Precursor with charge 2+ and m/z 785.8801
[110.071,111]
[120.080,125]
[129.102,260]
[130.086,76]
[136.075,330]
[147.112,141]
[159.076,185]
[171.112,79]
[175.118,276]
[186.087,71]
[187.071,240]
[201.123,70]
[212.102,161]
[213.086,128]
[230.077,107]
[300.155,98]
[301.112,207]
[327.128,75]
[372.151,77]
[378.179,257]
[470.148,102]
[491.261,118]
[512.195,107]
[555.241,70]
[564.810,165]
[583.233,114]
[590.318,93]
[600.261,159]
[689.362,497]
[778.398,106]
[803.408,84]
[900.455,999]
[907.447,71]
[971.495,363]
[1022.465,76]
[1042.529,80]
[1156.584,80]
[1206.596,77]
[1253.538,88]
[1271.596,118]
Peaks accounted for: 147.112 y1, 378.179 y3, 491.261 y4, 689.362 y6, 803.408 y7, 900.455 y8, 971.495 y9, 1042.529 y10, 1156.584 y11, 1271.596 y12, 187.071 b2, 300.155 b3, 600.261 b6, 129.102 y1-H2O, 130.086 y1-NH3, 201.123 y2-NH3, 512.195 b5-NH3, 583.233 b6-NH3, 159.076 a2, 186.087 int(NA), 212.102 int(PN), 230.077 int(DN), 301.112 int(DNA), 372.151 int(DNAA)
Match: DAIDNAAPNPTLC(+57.02)AK
Match probability: 99%
Elemental formula: C65H107N19O24S
Explained intensity: 70%
Backbone bonds with an ion: 11 of 14
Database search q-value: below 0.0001
Protein's organism: Phaeodactylum tricornutum
Order taken from the database: D1-A2, P10-T11, C13-A14

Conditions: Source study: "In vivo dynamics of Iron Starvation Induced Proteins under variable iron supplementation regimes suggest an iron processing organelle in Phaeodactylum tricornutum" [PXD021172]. The material is from Phaeodactylum tricornutum. Experimental condition: material: cells. The proteins were cleaved with trypsin. Instrument used: Q Exactive Plus.